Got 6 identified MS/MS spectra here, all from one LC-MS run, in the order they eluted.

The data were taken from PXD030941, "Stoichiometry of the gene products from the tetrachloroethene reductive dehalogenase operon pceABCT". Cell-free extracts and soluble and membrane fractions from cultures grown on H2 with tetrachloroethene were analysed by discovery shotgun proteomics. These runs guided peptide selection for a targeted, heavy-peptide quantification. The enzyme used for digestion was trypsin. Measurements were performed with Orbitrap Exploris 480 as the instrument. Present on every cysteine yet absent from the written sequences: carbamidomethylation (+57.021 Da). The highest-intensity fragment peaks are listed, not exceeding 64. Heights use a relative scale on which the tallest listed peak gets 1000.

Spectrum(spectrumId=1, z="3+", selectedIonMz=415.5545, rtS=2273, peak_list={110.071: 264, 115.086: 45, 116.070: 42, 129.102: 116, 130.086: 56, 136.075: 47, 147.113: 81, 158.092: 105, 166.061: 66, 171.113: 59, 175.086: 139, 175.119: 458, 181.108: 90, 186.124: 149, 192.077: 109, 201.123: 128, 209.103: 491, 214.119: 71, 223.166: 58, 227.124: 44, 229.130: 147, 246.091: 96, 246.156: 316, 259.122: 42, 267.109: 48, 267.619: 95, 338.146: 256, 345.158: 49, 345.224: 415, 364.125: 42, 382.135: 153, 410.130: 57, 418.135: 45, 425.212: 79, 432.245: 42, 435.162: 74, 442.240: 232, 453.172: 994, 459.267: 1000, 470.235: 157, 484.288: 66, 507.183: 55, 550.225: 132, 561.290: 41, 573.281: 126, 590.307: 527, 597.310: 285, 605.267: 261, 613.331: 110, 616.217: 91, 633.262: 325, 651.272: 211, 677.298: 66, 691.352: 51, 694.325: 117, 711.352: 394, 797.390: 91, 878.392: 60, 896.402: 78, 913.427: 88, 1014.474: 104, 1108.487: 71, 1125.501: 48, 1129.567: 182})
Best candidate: VRVEEAEEGVK [90%]
Molecular formula: C52H89N15O20 | Precursor error: +0.7 ppm | Explained intensity: 5%
Matched peaks:
* 129.102 = y1-18
* 130.086 = y1-17
* 147.113 = y1
* 432.245 = y4
* 484.288 = b4
* 561.290 = y5
* 613.331 = b5

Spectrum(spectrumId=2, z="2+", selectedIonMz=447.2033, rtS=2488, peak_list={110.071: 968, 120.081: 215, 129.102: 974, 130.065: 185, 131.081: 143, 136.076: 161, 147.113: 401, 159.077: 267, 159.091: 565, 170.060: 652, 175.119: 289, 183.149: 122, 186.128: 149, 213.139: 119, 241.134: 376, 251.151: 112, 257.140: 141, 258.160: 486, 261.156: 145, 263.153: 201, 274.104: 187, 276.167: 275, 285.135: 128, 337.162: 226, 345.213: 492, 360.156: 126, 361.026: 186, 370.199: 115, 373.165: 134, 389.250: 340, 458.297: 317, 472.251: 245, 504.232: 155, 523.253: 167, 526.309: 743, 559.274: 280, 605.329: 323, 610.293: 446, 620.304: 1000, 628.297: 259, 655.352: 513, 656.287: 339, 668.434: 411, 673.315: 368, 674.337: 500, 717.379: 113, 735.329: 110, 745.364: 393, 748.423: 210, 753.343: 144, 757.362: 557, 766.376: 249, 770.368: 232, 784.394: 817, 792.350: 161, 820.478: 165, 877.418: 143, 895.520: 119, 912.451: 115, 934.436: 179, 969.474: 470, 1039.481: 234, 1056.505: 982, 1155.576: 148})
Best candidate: TGDPFDNK [90%]
Molecular formula: C38H56N10O15 | Precursor error: -0.7 ppm | Explained intensity: 18%
Matched peaks:
* 120.081 = F immonium
* 129.102 = y1-18
* 131.081 = a2
* 147.113 = y1
* 159.077 = b2
* 261.156 = y2
* 274.104 = b3
* 523.253 = y4
* 620.304 = y5
* 735.329 = y6
* 792.350 = y7
Apparently also in the isolation window: WVSGQEEHITR, 3+, precursor 447.89. Ions: y1 175.119, y2 276.167, y3 389.250, y4 526.309, y5 655.352, y6 784.394, y7 912.451, y8 969.474, y9 1056.505, y10 1155.576

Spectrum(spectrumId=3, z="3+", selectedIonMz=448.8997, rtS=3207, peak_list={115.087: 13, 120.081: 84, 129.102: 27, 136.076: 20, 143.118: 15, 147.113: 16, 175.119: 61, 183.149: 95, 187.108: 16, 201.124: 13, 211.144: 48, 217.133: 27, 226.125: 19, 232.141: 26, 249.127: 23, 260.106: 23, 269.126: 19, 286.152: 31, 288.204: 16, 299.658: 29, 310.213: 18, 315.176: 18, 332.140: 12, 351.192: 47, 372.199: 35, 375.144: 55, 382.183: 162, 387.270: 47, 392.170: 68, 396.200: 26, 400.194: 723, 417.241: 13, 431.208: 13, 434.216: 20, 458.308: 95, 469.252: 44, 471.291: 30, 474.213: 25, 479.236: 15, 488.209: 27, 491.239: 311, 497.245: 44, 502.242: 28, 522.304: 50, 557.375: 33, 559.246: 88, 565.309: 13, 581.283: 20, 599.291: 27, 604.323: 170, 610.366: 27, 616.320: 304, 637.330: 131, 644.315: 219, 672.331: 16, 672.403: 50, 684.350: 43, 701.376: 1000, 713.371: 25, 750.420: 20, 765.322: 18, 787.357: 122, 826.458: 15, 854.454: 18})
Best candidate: ERNPFPIVCGR [99%]
Molecular formula: C58H93N19O16S | Precursor error: +0.3 ppm | Explained intensity: 76%
Matched peaks:
* 120.081 = F immonium
* 175.119 = y1
* 183.149 = int. PI-28
* 211.144 = int. PI
* 232.141 = y2
* 249.127 = b4^2+
* 260.106 = int. VC
* 269.126 = b2-17
* 286.152 = b2
* 310.213 = int. PIV
* 351.192 = y6^2+
* 372.199 = a3
* 375.144 = y3-17
* 382.183 = b3-18
* 392.170 = y3
* 400.194 = b3
* 469.252 = a4
* 474.213 = y4-17
* 479.236 = b4-18
* 491.239 = y4
* 497.245 = b4
* 604.323 = y5
* 616.320 = a5
* 644.315 = b5
* 684.350 = y6-17
* 701.376 = y6
* 826.458 = a7
* 854.454 = b7
Apparently also in the isolation window: SRDEALDVAVIR, 3+, precursor 448.58. Ions: y2 288.204, y3 387.270, y4 458.308, b4 488.209, y5 557.375, b5 559.246, b6 672.331, y6 672.403, b7 787.357

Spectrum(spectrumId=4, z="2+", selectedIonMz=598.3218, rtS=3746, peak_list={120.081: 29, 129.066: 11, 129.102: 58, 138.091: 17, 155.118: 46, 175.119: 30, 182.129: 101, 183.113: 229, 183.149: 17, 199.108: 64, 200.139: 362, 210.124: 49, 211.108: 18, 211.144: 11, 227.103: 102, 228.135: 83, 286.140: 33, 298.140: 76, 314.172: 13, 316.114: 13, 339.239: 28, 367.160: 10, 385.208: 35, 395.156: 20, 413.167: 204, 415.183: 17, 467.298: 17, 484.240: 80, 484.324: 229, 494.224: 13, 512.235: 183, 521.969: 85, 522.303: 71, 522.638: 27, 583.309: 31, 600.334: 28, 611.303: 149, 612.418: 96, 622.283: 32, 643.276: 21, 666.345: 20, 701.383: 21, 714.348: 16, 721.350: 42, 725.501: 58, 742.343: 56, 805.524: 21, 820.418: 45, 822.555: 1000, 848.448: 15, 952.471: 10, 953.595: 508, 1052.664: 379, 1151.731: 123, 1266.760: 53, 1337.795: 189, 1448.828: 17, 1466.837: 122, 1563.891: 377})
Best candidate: LSFFTPAGEVK [90%]
Molecular formula: C57H86N12O16 | Precursor error: +0.5 ppm | Explained intensity: 7%
Matched peaks:
* 120.081 = F immonium
* 129.102 = y1-18
* 183.113 = b2-18
* 583.309 = y6-17
* 600.334 = y6
* 701.383 = y7
* 848.448 = y8
Apparently also in the isolation window: QVPEADVVMPLKPVIR, 3+, precursor 597.68. Ions: y1 175.119, b2 228.135, y4 484.324, y5 612.418, y6 725.501, y7 822.555, y8 953.595, y9 1052.664, y10 1151.731, y11 1266.760, y12 1337.795, y13 1466.837, y14 1563.891

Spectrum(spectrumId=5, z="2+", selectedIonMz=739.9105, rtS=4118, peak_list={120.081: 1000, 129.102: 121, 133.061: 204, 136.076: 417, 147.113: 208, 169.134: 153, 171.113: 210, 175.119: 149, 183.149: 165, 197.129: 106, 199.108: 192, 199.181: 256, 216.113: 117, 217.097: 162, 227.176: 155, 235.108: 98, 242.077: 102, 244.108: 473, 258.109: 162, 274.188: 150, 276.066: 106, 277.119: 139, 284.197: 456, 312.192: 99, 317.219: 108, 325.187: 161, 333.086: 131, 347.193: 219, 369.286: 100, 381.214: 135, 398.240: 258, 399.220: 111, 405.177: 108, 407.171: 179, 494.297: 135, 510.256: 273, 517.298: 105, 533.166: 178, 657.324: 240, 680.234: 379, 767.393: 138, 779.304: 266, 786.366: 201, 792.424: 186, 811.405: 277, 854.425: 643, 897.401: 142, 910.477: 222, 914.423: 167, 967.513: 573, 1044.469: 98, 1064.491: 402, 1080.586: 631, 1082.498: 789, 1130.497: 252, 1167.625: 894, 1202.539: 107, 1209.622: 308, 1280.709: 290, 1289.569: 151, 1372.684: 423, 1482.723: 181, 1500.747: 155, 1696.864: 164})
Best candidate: TPISLISSYAEGIK [99%]
Molecular formula: C67H111N15O22 | Precursor error: +2.5 ppm | Explained intensity: 35%
Matched peaks:
* 129.102 = y1-18
* 136.076 = Y immonium
* 147.113 = y1
* 171.113 = a2
* 199.108 = b2
* 258.109 = int. AEG
* 284.197 = a3
* 312.192 = b3
* 317.219 = y3
* 381.214 = b4-18
* 399.220 = b4
* 494.297 = b5-18
* 517.298 = y5
* 767.393 = y7
* 854.425 = y8
* 967.513 = y9
* 1080.586 = y10
* 1167.625 = y11
* 1280.709 = y12
Apparently also in the isolation window: DCGAEFVFSASEQEFYAEK, 3+, precursor 738.65. Ions: b2 276.066, b3 333.086, y3 347.193, y4 510.256, b5 533.166, y5 657.324, b6 680.234, b7 779.304, y6 786.366, y7 914.423, y9 1130.497

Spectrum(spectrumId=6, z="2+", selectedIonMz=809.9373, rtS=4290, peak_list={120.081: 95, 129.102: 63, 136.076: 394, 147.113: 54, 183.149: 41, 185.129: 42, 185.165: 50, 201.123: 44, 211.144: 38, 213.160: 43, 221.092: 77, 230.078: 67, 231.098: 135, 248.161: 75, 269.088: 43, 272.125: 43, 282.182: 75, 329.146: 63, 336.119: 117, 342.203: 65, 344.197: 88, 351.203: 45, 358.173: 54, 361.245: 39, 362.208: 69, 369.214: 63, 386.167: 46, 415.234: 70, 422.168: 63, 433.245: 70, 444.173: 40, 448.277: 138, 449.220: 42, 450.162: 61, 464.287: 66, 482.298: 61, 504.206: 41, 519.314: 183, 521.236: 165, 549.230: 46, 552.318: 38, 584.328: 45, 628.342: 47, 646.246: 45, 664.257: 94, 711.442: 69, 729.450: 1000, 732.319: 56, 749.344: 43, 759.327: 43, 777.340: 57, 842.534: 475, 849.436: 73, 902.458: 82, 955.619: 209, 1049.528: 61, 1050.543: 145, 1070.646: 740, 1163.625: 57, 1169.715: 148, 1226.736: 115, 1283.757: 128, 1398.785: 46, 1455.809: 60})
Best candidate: YGDGGVDILPIASLTK [99%]
Molecular formula: C73H119N17O24 | Precursor error: -0.8 ppm | Explained intensity: 77%
Matched peaks:
* 129.102 = y1-18
* 136.076 = Y immonium
* 147.113 = y1
* 183.149 = int. LP-28
* 185.129 = int. IA
* 201.123 = int. SL
* 211.144 = int. LP
* 221.092 = b2
* 230.078 = int. GDG
* 248.161 = y2
* 272.125 = int. GVD
* 282.182 = int. PIA
* 329.146 = int. DGGV
* 336.119 = b3
* 342.203 = int. DIL
* 361.245 = y3
* 369.214 = int. PIAS
* 422.168 = a5
* 448.277 = y4
* 450.162 = b5
* 482.298 = int. PIASL
* 519.314 = y5
* 521.236 = a6
* 549.230 = b6
* 646.246 = b7-18
* 664.257 = b7
* 711.442 = y7-18
* 729.450 = y7
* 749.344 = a8
* 759.327 = b8-18
* 777.340 = b8
* 842.534 = y8
* 955.619 = y9
* 1070.646 = y10
* 1169.715 = y11
* 1226.736 = y12
* 1283.757 = y13
* 1398.785 = y14
* 1455.809 = y15